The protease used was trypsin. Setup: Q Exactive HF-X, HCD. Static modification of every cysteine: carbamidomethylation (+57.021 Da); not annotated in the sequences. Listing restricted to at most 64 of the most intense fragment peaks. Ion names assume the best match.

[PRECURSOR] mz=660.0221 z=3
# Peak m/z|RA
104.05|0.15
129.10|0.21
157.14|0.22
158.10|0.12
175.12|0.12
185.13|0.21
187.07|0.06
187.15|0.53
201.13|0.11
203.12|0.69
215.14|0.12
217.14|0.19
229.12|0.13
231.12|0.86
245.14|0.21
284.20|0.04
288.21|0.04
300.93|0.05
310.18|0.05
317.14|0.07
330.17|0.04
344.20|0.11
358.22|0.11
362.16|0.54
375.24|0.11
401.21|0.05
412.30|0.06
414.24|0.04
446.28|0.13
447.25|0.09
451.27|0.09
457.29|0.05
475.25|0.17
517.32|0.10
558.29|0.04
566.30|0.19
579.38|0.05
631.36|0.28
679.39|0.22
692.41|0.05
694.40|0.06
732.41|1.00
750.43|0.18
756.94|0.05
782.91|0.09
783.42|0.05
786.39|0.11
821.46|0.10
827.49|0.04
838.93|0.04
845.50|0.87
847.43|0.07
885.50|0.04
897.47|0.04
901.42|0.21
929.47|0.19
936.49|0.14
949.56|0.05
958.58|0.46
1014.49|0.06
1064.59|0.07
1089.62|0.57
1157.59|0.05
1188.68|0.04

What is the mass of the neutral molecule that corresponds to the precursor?
With 1.00728 as the proton mass, (m/z − 1.00728) × 3 = 1977.044 Da.

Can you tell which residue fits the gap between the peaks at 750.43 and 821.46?
Gap 71.03: alanine (A), residue mass 71.04.

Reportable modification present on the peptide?
Yes, modified as follows: deamidation on N7.

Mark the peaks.
mz,ion
175.12,y1+
288.21,y2+
451.27,y3+
566.30,y4+
679.39,y5+
750.43,y6+
821.46,y7+
936.49,y8+
412.30,b4+
929.47,b9+
1157.59,b11+
732.41,y6-H2O+
284.20,internal ALV
330.17,internal VET

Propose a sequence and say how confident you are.
KALVETN(deam)GDIDAAIDYLR
Reliability: 90%
Could also be: none